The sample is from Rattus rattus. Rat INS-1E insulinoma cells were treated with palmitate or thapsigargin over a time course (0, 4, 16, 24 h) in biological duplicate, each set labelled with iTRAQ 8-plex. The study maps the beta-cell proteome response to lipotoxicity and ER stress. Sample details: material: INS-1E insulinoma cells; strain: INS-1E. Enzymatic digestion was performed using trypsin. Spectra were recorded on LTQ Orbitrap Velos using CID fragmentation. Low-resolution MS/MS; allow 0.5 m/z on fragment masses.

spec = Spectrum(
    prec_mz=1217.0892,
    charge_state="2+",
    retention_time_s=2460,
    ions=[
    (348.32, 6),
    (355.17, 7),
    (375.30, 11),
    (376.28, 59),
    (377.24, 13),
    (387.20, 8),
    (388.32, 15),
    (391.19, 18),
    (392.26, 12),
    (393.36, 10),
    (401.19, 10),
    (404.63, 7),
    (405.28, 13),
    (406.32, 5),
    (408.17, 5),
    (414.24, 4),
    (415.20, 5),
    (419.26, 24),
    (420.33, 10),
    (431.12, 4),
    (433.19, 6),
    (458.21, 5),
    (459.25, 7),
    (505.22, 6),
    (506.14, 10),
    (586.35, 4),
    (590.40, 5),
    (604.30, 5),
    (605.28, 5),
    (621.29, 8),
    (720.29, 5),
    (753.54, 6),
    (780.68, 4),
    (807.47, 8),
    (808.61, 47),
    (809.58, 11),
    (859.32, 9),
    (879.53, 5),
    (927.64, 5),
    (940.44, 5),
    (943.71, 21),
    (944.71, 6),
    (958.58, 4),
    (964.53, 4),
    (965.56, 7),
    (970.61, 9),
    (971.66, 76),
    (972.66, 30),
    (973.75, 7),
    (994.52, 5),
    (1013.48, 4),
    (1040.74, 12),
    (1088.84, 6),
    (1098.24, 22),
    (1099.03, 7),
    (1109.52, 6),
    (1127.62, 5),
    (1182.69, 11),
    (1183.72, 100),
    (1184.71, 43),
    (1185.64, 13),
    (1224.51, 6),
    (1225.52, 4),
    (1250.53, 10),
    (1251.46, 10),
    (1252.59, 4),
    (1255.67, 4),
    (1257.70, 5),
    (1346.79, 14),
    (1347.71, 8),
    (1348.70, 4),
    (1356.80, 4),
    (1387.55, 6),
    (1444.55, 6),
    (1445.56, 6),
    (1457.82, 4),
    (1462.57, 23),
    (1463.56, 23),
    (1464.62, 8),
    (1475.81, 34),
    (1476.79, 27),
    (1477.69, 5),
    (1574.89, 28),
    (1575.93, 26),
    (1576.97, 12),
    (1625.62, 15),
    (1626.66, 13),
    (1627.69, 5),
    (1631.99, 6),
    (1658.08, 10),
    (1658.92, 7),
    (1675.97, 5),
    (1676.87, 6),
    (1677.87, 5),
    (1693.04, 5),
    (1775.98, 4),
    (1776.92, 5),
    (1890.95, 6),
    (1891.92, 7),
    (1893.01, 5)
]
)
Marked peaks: [(859.32, "y7"), (1250.53, "y10 +YEV"), (1462.57, "y12 +PD"), (1625.62, "y13 +Y"), (376.28, "b1 +(itraq8)-A"), (808.61, "b2 +K(itraq8)"), (971.66, "b3 +Y"), (1183.72, "b5 +PD"), (1346.79, "b6 +Y"), (1475.81, "b7 +E"), (1574.89, "b8 +V"), (1675.97, "b9 +T"), (1098.24, "b13 2+"), (940.44, "y8-H2O"), (1444.55, "y12-H2O"), (1457.82, "b7-H2O"), (348.32, "a1"), (780.68, "a2"), (943.71, "a3"), (1040.74, "a4"), (377.24, "b1 13C"), (809.58, "b2 13C"), (972.66, "b3 13C"), (1184.71, "b5 13C"), (1251.46, "y10 13C"), (1347.71, "b6 13C"), (1445.56, "y12-H2O 13C"), (1463.56, "y12 13C"), (1476.79, "b7 13C"), (1575.93, "b8 13C"), (1626.66, "y13 13C"), (1676.87, "b9 13C")]
Proposed peptides: {"(itraq8)-AK(itraq8)YPDYEVTW(diox)ADDGY": "strong"}
Precursor mass error: +0.2 ppm
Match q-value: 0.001
Precursor neutral mass: 2432.164 Da